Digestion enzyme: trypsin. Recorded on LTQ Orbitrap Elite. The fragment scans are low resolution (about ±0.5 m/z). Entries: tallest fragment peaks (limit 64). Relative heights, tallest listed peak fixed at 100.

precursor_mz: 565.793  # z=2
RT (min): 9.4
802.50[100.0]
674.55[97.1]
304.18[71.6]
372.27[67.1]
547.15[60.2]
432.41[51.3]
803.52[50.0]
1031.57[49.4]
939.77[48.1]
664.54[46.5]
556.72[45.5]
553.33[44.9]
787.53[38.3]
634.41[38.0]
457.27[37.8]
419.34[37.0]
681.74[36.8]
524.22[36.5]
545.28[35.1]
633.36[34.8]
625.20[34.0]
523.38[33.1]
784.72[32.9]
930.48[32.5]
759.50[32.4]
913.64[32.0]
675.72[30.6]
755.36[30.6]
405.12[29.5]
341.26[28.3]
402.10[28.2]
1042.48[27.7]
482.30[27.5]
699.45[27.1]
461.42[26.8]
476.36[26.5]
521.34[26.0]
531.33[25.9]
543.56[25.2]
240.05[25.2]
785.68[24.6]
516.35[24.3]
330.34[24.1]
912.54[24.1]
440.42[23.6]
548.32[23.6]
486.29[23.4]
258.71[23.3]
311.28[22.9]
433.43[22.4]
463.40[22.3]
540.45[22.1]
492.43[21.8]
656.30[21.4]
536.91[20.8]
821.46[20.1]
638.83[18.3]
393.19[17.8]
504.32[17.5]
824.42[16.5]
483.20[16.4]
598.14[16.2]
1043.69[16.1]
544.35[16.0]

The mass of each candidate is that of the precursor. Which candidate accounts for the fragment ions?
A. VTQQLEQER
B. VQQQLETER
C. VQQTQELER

Select A (VTQQLEQER). b and y ions matched: 10 for A, 4 for B and 5 for C.

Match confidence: confident
Assignments: 304.18: y2, 311.28: b3-H2O, 432.41: y3, 457.27: b4, 516.35: y8^2, 556.72: precursor-H2O^2, 674.55: y5, 675.72: y5 M+1, 699.45: b6, 802.50: y6, 803.52: y6 M+1, 912.54: y7-H2O, 930.48: y7, 1031.57: y8